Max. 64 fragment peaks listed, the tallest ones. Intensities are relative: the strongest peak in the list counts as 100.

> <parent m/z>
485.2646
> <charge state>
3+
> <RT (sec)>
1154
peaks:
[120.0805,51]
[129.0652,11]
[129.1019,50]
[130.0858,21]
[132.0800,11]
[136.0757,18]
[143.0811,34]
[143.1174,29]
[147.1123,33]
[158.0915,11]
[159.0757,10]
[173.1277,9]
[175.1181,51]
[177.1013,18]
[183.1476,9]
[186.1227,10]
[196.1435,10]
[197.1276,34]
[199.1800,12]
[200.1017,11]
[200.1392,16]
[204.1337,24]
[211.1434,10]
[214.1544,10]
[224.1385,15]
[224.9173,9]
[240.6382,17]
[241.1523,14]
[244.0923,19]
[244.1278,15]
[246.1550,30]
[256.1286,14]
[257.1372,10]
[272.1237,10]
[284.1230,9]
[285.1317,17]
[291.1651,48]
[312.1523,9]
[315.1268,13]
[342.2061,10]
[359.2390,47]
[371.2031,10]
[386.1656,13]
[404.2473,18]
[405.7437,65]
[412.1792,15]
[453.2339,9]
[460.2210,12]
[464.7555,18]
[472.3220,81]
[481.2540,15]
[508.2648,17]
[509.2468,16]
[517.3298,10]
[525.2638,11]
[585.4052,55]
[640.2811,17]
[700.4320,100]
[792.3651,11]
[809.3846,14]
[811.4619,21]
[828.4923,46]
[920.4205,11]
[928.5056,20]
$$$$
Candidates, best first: {"QLFHPE[+57.0215]QLISGK": "favoured, 75%"}
Measured neutral mass: 1452.772 Da
Assignments: 120.0805 (F immonium), 129.1019 (y(1)-H2O), 130.0858 (y(1)-NH3), 147.1123 (y(1)), 186.1227 (y(2)-H2O), 204.1337 (y(2)), 214.1544 (a(2)), 224.1385 (b(2)-H2O), 291.1651 (y(3)), 371.2031 (b(3)-H2O), 404.2473 (y(4)), 412.1792 (internal PE[+57.0215]Q), 460.2210 (b(7)-H2O(2+)), 464.7555 (y(8)(2+)), 508.2648 (b(4)-H2O), 509.2468 (b(4)-NH3), 517.3298 (y(5)), 525.2638 (internal PE[+57.0215]QL), 792.3651 (b(6)-NH3), 809.3846 (b(6)), 920.4205 (b(7)-NH3), 928.5056 (y(8))

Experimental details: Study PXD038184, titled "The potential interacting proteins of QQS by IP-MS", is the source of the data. Organism(s): Arabidopsis thaliana. Sample details: material: anthers; time: flower stage 12-15; extract: immunoprecipitate. Cleavage enzyme: trypsin. Acquisition: HCD on LTQ.